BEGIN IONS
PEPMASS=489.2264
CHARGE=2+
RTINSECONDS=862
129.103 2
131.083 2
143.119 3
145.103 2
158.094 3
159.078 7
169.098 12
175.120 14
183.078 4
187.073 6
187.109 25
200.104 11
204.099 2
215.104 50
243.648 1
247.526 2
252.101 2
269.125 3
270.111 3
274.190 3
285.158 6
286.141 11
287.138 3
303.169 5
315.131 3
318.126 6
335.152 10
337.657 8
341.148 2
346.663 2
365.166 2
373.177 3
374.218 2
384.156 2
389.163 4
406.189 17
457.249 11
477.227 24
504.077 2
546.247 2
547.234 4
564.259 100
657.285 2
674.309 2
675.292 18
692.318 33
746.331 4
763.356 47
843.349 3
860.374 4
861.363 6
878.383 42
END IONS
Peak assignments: 175.120 y1 +R; 335.152 y2 +C(cam); 406.189 y3 +A; 477.227 y4 +A; 564.259 y5 +S; 692.318 y6 +Q; 346.663 y6^2; 763.356 y7 +A; 878.383 y8 +D; 215.104 b2 +VD; 286.141 b3 +A; 158.094 y1-NH3; 318.126 y2-NH3; 389.163 y3-NH3; 546.247 y5-H2O; 547.234 y5-NH3; 674.309 y6-H2O; 675.292 y6-NH3; 337.657 y6-H2O^2; 746.331 y7-NH3; 373.177 y7-H2O^2; 860.374 y8-H2O; 861.363 y8-NH3; 187.109 a2; 131.083 int. SA-CO; 159.078 int. SA; 187.073 int. DA; 200.104 int. AQ; 269.125 int. AQS-H2O; 287.138 int. AQS; 315.131 int. DAQ
Putative peptide: VDAQSAAC(cam)R (almost certain)
PTMs: carbamidomethylation on C8; Chemical formula: C37H64N14O15S; Precursor mass error: -1.4 ppm; Share of listed intensity explained: 87%; Bond coverage: 8 of 8; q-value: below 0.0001; From protein: Talin-1 isoform X1 (LOC113499982, A0A7E5W6Y1); Measured neutral mass: 976.438 Da; Order not fixed by the main ion series: none

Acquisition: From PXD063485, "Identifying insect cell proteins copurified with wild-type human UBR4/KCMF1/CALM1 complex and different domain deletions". Source species: Trichoplusia ni. Experimental condition: strain: High Five cells; material: purified recombinant human UBR4/KCMF1/CALM1 complex with copurified insect proteins; extract: HisTrap affinity and size-exclusion purification. Peptides were generated by digestion with trypsin. Which instrument and fragmentation? Orbitrap Exploris 480 and HCD.